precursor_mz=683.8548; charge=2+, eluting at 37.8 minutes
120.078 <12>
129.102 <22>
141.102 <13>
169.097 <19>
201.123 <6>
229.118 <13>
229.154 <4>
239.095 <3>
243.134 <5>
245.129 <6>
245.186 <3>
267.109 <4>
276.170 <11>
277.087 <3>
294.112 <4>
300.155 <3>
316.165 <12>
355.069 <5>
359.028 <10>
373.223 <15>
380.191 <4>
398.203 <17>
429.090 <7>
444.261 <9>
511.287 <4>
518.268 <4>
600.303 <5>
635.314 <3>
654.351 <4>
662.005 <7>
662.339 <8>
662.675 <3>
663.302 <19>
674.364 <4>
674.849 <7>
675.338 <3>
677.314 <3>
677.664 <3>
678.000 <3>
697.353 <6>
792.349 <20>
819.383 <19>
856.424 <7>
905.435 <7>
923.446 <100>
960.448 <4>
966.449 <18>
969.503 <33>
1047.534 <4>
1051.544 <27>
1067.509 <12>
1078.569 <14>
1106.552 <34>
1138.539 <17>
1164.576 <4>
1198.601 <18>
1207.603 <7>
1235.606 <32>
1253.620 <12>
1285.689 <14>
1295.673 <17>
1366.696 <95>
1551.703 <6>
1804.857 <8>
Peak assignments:
ion	m/z
y3+	398.20
y4+	511.29
y6+	697.35
y8+	923.45
y9+	1051.54
y10+	1198.60
y11+	1295.67
b2+	169.10
b3+	316.17
b4+	444.26
b8+	856.42
b9+	969.50
b10+	1106.55
b11+	1235.61
y2-H2O+	243.13
y3-H2O+	380.19
y8-H2O+	905.44
a2+	141.10
a10+	1078.57
a11+	1207.60
precursor-H2O++	674.85
precursor-NH3++	675.34
precursor+	1366.70
int(PF)	245.13
int(HE)	267.11
int(FK)	276.17
int(GEL)	300.16
int(PFK)	373.22
Imm-F	120.08
Peptide: APFKPEGELHEL
Estimated confidence: 99%
Could also be: n/a
Bonds covered: 9 of 11
Taxon: Homo sapiens

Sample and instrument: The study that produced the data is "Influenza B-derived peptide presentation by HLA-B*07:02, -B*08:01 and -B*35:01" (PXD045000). Species of origin: Homo sapiens. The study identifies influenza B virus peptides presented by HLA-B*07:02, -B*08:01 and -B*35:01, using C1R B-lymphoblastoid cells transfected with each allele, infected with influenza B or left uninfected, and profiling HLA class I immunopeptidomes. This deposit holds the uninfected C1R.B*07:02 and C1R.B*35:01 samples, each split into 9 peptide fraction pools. Sample conditions: strain: C1R.B*07:02; material: B-lymphoblastoid cells; genotype: transfected with HLA-B*07:02; treatment: uninfected; extract: HLA class I peptides immunopurified with W6/32 antibody; fraction: pool 8. Take into account that no protease digestion was applied to these peptides. MS used: Q Exactive.